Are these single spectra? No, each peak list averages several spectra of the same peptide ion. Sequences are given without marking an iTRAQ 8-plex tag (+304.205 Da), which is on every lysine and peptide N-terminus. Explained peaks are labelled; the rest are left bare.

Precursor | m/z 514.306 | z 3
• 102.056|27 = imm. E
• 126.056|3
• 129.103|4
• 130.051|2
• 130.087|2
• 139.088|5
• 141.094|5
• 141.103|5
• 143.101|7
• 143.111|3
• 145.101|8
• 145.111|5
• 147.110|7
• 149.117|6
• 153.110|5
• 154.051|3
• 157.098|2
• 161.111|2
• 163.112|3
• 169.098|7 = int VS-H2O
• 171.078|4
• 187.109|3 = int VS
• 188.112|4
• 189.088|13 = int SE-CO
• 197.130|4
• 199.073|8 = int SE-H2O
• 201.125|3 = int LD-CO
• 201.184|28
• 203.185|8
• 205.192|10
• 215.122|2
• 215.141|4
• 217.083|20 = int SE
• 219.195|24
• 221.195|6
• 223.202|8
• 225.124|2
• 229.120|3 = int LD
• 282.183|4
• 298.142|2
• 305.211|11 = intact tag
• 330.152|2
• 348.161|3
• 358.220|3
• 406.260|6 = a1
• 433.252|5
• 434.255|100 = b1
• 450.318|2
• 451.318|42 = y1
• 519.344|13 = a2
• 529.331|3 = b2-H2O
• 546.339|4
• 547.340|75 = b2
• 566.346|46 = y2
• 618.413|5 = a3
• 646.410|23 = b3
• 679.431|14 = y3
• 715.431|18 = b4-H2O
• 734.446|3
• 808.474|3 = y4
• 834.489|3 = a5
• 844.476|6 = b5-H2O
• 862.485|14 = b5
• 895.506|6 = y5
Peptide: EIVSELDK (confident)
Chemical formula: C54[13C]14H117N15[15N]2O22; Matched intensity: 69%; Source protein: ATP-dependent protease ATPase subunit HslU (hslU, P0A6H5); Residues: 8-15

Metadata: Material from Escherichia coli was analysed. For these spectra the fragmentation method was HCD.